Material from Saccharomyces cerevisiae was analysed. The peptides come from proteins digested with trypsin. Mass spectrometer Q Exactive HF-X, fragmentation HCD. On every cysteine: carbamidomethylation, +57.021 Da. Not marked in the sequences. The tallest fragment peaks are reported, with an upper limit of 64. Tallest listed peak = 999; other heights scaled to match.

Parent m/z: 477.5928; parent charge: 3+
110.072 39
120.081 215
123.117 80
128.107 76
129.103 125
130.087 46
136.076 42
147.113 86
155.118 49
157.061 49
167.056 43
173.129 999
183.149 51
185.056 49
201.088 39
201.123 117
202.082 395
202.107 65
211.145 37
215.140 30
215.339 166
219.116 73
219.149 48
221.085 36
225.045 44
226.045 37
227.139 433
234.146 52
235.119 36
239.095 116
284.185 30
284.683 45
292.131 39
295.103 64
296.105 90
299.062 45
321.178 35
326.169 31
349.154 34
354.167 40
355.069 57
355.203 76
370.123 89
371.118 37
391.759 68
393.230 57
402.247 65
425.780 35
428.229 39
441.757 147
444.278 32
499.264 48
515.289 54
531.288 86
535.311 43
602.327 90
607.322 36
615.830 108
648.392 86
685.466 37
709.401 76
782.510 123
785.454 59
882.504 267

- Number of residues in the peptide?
  13 residues long.

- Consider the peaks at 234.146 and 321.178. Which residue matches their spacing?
  Delta = 87.032; match: serine (S) (residue mass 87.032).

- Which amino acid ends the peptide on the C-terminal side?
  Lysine, symbol K.

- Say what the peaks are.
  * 110.072 = Imm-H
* 120.081 = Imm-F
* 129.103 = y1-18
* 130.087 = y1-17
* 147.113 = y1
* 173.129 = a2
* 201.123 = b2
* 202.082 = int(SN)
* 215.140 = int(LT)
* 234.146 = y2
* 235.119 = int(PH)
* 321.178 = y3
* 349.154 = int(SNF)
* 393.230 = y7^2
* 441.757 = y8^2
* 499.264 = b9^2
* 515.289 = y9^2
* 535.311 = y5
* 607.322 = y11-17^2
* 615.830 = y11^2
* 648.392 = y6
* 785.454 = y7
* 882.504 = y8

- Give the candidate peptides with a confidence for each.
  SISNFPHLTISSK [0.99]

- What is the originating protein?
  Cell division control protein 15 (CDC15, P27636), residues 596 to 608.